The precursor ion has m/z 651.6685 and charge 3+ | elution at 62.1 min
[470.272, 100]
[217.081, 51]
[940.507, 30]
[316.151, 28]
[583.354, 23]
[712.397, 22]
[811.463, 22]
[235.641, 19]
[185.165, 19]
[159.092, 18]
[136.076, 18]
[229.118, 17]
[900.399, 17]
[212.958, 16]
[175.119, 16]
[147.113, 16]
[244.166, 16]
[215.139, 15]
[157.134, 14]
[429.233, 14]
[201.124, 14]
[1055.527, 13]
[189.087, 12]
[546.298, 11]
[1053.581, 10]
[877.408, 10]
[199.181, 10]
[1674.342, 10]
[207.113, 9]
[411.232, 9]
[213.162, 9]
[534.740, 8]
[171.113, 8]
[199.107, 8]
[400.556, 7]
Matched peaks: 175.12 [y1+], 470.27 [y4+], 235.64 [y4++], 583.35 [y5+], 712.40 [y6+], 811.46 [y7+], 940.51 [y8+], 1053.58 [y9+], 217.08 [b2+], 316.15 [b3+], 429.23 [b4+], 900.40 [b9+], 189.09 [a2+], 171.11 [internal-IG], 199.11 [internal-PT], 201.12 [internal-EV-CO], 229.12 [internal-EV]
Rank 1: SEVIGDGNQIEVEIPPTR
Reliability: very high
Theoretical neutral mass: 1951.9851 Da
Precursor mass error: -0.7 ppm
Bond coverage: 10 of 17
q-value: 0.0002
Protein: Phenylalanine--tRNA ligase beta subunit (FARSB, A0AAA9SPL5)
Species: Bos taurus

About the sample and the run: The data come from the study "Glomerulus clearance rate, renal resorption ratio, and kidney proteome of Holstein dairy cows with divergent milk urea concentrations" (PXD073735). The material is from Bos taurus. The sample: strain: German Holstein; material: kidney cortex and medulla; medium: total mixed ration, 15% crude protein. Digestion enzyme: trypsin. MS/MS acquired on Q Exactive HF.